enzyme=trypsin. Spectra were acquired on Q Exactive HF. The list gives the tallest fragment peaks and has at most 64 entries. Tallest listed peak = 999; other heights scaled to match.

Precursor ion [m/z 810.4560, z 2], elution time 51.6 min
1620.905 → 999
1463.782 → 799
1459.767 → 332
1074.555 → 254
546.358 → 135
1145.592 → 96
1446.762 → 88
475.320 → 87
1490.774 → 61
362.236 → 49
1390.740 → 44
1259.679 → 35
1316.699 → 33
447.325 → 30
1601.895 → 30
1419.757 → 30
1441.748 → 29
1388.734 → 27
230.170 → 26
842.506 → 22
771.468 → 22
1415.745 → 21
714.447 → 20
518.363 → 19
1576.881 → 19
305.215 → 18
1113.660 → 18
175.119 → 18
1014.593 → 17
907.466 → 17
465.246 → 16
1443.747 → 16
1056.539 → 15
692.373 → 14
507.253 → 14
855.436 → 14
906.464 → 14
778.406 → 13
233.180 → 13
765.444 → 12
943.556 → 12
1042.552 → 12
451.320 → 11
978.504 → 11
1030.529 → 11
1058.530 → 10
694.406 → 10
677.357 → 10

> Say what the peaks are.
1074.555 y12, 546.358 b3, 1145.592 y13, 475.320 b2, 362.236 b1, 447.325 a2, 842.506 b7, 771.468 b6, 714.447 b5, 518.363 a3, 305.215 tag ion, 1113.660 b10, 175.119 y1, 1014.593 b9, 1056.539 y12-H2O, 507.253 y5, 906.464 y10, 778.406 y8, 943.556 b8, 677.357 y7

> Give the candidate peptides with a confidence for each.
- (tmtpro)-GLAPAGATAVSTGSR (high)